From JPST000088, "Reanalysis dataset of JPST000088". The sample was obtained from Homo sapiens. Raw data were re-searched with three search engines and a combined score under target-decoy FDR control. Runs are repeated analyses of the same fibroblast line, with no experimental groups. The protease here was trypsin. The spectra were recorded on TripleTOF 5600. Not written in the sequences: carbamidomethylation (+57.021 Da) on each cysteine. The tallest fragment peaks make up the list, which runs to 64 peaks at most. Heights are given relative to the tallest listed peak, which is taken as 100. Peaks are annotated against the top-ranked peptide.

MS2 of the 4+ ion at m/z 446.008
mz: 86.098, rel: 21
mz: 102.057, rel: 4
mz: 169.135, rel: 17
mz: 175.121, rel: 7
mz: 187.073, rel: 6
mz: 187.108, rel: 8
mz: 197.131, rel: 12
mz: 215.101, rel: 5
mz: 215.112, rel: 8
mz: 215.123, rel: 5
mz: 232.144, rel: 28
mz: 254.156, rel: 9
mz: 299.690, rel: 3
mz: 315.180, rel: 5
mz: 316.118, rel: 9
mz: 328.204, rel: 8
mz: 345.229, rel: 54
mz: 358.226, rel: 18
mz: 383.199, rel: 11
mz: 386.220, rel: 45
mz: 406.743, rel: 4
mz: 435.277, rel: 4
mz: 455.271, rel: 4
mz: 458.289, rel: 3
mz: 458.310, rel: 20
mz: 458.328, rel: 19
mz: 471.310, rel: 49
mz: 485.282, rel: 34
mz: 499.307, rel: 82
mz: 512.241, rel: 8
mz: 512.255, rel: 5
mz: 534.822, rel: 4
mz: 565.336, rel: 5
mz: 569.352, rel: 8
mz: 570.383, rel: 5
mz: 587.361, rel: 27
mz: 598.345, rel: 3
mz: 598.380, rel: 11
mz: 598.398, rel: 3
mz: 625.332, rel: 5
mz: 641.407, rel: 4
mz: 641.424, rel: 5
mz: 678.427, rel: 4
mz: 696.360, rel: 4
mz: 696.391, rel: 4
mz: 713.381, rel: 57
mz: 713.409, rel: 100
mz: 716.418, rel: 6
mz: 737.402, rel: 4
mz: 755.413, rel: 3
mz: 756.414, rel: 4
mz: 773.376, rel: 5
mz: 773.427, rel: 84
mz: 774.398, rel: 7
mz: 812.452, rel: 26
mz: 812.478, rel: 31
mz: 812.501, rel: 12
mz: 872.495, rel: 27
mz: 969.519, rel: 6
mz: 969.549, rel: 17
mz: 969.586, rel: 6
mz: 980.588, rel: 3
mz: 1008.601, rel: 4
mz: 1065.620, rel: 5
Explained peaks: y1 175.12; y2 232.14; y3 345.23; y4 458.31; y5 587.36; y7 773.43; y8 872.50; y9 969.55; y9++ 485.28; y10++ 534.82; b3 315.18; b4 386.22; b5 499.31; b6 598.38; b6++ 299.69; b7 713.41; b8 812.48; b8++ 406.74; b9++ 455.27; b10 1008.60; b11 1065.62; y2-NH3 215.11; y3-NH3 328.20; y5-H2O 569.35; y7-H2O 755.41; a4 358.23; a5 471.31; a6 570.38; int VP-CO 169.14; int GE 187.07; int VP 197.13; int GEE 316.12; int PVGE 383.20; int PVGEE 512.24; int PVGEEL 625.33; immonium L/I 86.10; immonium E 102.06
Assignment: RTGAIVDVPVGEELLGR, 99%
Mods: none
Formula: C77H133N23O25
Protein match: ATP synthase F(1) complex subunit alpha, mitochondrial (ATP5F1A, P25705)
Species: Homo sapiens
Neutral mass: 1780.003 Da